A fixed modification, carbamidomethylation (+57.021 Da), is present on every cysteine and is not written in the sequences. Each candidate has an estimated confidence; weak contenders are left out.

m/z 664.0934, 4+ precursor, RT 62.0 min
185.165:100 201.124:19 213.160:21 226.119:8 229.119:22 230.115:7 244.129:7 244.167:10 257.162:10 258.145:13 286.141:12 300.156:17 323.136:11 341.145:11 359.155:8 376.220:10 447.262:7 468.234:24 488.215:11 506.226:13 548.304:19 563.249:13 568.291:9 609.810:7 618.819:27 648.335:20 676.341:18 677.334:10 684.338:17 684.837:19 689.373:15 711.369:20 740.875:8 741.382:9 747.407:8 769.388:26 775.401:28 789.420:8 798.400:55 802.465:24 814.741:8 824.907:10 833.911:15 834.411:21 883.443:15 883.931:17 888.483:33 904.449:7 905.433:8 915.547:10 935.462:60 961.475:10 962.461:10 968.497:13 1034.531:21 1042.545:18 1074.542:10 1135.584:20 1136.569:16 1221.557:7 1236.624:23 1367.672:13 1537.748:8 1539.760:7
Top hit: VIN[Deamidated]DKFGIVEGLMTTVHSYTATQK
Conf.: 0.95
Modifications: deamidation on N3; Calculated mass: 2652.3469 Da; Bonds covered: 17 of 23; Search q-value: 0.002; From protein: Glyceraldehyde-3-phosphate dehydrogenase (FUG_LOCUS356247, A0A2H3FL45); Residues whose order the peaks leave open: V1-I2, N3-F6, T22-K24
Ions assigned: 376.220 (y3 +TQK), 447.262 (y4 +A), 548.304 (y5 +T), 711.369 (y6 +Y), 798.400 (y7 +S), 935.462 (y8 +H), 468.234 (y8^2+), 1034.531 (y9 +V), 1135.584 (y10 +T), 568.291 (y10^2+), 1236.624 (y11 +T), 618.819 (y11^2+), 1367.672 (y12 +M), 684.338 (y12^2+), 740.875 (y13^2+ +L), 769.388 (y14^2+ +G), 833.911 (y15^2+ +E), 883.443 (y16^2+ +V), 968.497 (y18^2+ +GI), 213.160 (b2 +VI), 775.401 (b7), 888.483 (b8 +I), 648.335 (b18^3+), 257.162 (y2-18), 258.145 (y2-17), 609.810 (y11-18^2+), 824.907 (y15-18^2+), 185.165 (a2), 747.407 (a7), 201.124 (internal TV), 229.119 (internal IN[Deamidated]), 230.115 (internal TQ), 244.129 (internal DK), 286.141 (internal VEG), 300.156 (internal EGL), 359.155 (internal N[Deamidated]DK), 506.226 (internal N[Deamidated]DKF), 684.837 (y12^2+ M+1), 741.382 (y13^2+ M+1), 834.411 (y15^2+ M+1)

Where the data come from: The sample derives from Fusarium graminearum. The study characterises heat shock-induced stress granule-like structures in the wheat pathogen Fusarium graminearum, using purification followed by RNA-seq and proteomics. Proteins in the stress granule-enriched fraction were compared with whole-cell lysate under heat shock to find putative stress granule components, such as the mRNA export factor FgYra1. Conditions of this sample: extract: stress granule-enriched fraction. enzyme=trypsin. Spectra from Q Exactive.